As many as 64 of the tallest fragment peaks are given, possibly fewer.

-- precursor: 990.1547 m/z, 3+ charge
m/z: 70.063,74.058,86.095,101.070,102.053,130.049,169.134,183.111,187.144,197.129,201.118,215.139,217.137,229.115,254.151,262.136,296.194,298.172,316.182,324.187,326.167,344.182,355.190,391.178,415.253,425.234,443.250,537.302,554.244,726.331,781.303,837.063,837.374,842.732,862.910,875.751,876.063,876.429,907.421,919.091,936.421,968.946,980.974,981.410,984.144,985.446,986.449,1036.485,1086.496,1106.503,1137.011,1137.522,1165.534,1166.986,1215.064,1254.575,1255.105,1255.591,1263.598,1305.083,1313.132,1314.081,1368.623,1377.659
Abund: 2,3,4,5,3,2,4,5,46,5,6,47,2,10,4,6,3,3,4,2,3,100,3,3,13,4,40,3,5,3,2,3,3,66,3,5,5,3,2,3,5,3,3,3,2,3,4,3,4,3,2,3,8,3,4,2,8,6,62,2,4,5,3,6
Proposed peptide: TIEVPVGTTVTFDNTSSIGHSVTAYEDK
Est. probability: 0.90
PTMs: none
Cleavages seen: 13 of 27
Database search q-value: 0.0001
Protein: Copper-binding plastocyanin like protein (pcy, I3R9L7)
Position in protein: 82-109
Species: Haloferax mediterranei
Measured neutral mass: 2967.442 Da
Stretches of unproven order: T1-I2, T9-V10, T11-I18, G19-V22, T23-A24, D27-K28
Assigned peaks: 262.136 (y2+), 391.178 (y3+), 554.244 (y4+), 726.331 (y6+), 1106.503 (y10+), 986.449 (y18++), 1086.496 (y20++), 1137.011 (y21++), 1165.534 (y22++), 1215.064 (y23++), 1263.598 (y24++), 1313.132 (y25++), 875.751 (y25+++), 1377.659 (y26++), 215.139 (b2+), 344.182 (b3+), 443.250 (b4+), 1254.575 (y24-H2O++), 1255.105 (y24-NH3++), 197.129 (b2-H2O+), 326.167 (b3-H2O+), 425.234 (b4-H2O+), 187.144 (a2+), 316.182 (a3+), 415.253 (a4+), 984.144 (precursor-H2O+++), 229.115 (internal-EV), 254.151 (internal-PVG), 296.194 (internal-VPV), 70.063 (imm P), 86.095 (imm L/I), 1137.522 (y21++ M+1)

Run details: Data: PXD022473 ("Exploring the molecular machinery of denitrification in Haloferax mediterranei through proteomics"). The sample was obtained from Haloferax mediterranei ATCC 33500. Sample details: strain: R-4 (ATCC 33500); material: membrane fraction (detergent micelles); genotype: wild type; treatment: anaerobic with 50 mM nitrate (denitrifying); time: 6 days anaerobic incubation; medium: 20% salt water with 0.5% yeast extract; extract: Triton X-100 solubilised membrane proteins; method: reversed-phase peptide LC, positive ESI QTOF, Auto MS/MS. Proteins were digested with trypsin. Precursors were fragmented using CID.